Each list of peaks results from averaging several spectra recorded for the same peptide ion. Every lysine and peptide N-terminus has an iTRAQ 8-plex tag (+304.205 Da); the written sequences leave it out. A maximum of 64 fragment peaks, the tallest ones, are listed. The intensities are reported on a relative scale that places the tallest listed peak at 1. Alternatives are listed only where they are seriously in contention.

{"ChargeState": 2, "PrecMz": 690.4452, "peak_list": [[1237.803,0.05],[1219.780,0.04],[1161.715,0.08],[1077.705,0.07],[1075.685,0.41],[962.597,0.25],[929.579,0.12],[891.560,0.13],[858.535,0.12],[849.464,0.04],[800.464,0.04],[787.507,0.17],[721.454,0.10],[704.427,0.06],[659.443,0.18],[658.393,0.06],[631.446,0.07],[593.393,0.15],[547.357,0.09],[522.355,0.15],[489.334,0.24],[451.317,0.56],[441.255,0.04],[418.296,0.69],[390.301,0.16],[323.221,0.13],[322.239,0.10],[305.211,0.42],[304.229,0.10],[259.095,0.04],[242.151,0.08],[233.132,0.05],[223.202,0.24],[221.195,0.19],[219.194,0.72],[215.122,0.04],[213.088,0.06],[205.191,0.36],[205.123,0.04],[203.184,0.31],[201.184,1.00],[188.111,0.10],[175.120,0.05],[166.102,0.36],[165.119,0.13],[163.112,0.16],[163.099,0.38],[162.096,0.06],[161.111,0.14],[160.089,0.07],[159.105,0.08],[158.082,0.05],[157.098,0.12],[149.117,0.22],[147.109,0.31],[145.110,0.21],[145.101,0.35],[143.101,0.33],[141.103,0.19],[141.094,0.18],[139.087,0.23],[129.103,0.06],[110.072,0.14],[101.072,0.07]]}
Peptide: IAGIQAAK [99%]
Chemical formula: C48[13C]14H110N16[15N]2O16; Theoretical neutral mass: 1378.8758 Da; Explained intensity: 31%; Residues the ladder does not order: G3-I4
Labelled peaks:
451.32  y1
522.36  y2
593.39  y3
721.45  y4
891.56  y6
962.60  y7
418.30  b1
489.33  b2
659.44  b4
787.51  b5
858.54  b6
929.58  b7
704.43  y4-NH3
390.30  a1
631.45  a4
242.15  internal-AGI
101.07  Q immonium
305.21  whole tag

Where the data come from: The origin of the sample is Escherichia coli. Precursor fragmentation: HCD.